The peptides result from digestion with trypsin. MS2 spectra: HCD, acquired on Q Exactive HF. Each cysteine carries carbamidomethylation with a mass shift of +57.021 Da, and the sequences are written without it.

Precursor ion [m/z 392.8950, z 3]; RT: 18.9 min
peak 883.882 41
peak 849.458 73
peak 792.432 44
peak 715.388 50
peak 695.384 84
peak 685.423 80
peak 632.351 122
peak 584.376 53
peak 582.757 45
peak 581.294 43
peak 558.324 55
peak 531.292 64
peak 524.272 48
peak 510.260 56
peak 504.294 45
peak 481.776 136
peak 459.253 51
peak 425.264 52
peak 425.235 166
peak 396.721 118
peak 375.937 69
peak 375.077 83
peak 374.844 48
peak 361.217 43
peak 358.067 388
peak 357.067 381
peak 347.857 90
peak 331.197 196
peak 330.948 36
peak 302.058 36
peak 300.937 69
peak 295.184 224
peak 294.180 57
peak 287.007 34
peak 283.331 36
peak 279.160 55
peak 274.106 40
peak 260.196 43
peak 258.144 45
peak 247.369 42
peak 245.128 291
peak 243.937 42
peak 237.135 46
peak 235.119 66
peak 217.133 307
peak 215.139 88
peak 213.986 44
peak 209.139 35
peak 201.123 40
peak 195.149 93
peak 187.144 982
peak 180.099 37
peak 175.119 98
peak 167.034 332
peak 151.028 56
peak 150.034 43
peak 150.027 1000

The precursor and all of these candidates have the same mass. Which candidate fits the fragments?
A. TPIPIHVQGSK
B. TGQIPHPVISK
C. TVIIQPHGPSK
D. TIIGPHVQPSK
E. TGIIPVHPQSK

TIIGPHVQPSK, labeled D.

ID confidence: 0.99
Assignments: [(331.197, "y3"), (459.253, "y4"), (558.324, "y5"), (695.384, "y6"), (792.432, "y7"), (396.721, "y7^2"), (849.458, "y8"), (425.235, "y8^2"), (481.776, "y9^2"), (215.139, "b2"), (187.144, "a2")]